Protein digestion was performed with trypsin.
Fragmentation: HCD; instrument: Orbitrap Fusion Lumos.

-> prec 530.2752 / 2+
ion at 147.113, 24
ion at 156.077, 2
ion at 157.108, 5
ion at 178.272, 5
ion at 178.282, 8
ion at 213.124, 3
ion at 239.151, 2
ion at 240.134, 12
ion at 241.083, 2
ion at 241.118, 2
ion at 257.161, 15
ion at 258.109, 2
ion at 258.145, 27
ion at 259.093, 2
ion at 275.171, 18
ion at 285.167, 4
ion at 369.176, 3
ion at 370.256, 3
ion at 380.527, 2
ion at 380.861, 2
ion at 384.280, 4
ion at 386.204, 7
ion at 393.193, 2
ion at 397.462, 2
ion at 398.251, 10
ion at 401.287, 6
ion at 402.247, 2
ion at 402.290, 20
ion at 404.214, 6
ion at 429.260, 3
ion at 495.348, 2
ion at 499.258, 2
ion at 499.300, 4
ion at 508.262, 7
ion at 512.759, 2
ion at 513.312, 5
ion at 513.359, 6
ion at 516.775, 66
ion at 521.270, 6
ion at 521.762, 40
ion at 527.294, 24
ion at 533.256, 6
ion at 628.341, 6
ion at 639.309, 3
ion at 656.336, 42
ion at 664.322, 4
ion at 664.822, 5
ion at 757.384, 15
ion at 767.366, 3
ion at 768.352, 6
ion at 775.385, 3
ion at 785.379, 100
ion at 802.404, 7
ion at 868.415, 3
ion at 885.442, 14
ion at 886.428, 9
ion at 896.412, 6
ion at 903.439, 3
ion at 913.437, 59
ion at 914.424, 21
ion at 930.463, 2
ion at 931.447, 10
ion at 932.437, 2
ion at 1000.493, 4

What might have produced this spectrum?
RQLEEEQK (0.99)

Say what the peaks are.
* 785.379 = b6
* 913.437 = b7
* 656.336 = b5
* 521.762 = parent-NH3²⁺
* 258.145 = y2-NH3
* 527.294 = b4
* 147.113 = y1
* 275.171 = y2
* 257.161 = y2-H2O
* 757.384 = a6
* 885.442 = a7
* 398.251 = b3
* 386.204 = y3-H2O
* 628.341 = a5
* 521.270 = parent-H2O²⁺
* 896.412 = b7-NH3
* 768.352 = b6-NH3
* 404.214 = y3
* 533.256 = y4
* 285.167 = b2
* 499.300 = a4
* 370.256 = a3
* 903.439 = y7
* 767.366 = b6-H2O
* 775.385 = y6
* 639.309 = b5-NH3
* 241.083 = internal-EE-H2O
* 393.193 = b6²⁺
* 259.093 = internal-EE
* 258.109 = internal-EQ